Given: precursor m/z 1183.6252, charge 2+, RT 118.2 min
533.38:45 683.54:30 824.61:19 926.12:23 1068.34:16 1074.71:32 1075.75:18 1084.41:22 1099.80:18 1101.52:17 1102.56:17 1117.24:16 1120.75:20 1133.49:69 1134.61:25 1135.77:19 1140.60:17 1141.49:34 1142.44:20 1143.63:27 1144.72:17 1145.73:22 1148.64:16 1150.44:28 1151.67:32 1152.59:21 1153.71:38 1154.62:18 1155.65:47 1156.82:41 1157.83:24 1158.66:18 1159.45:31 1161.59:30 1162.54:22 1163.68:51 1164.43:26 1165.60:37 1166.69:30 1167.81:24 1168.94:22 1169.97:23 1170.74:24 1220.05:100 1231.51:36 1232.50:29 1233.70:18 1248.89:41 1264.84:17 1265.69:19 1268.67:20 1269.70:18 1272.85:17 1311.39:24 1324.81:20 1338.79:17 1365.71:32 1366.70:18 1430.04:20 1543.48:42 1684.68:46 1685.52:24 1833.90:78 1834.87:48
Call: [TMTpro]-LDPFQEVVLESSSVDELR 60%
Observed mass: 2365.236 Da
Labelled peaks: 1833.90 = y16 | 533.38 = b2 | 1133.49 = b7

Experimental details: Organism: Homo sapiens. Sample conditions: strain: HEK293T; material: cultured cells; extract: AHA-labelled newly synthesized proteins, streptavidin enrichment. Cleaved with trypsin. The measurements used Orbitrap Fusion Lumos as the mass spectrometer and CID for fragmentation. Fragment masses are of low resolution, good to about 0.5 m/z.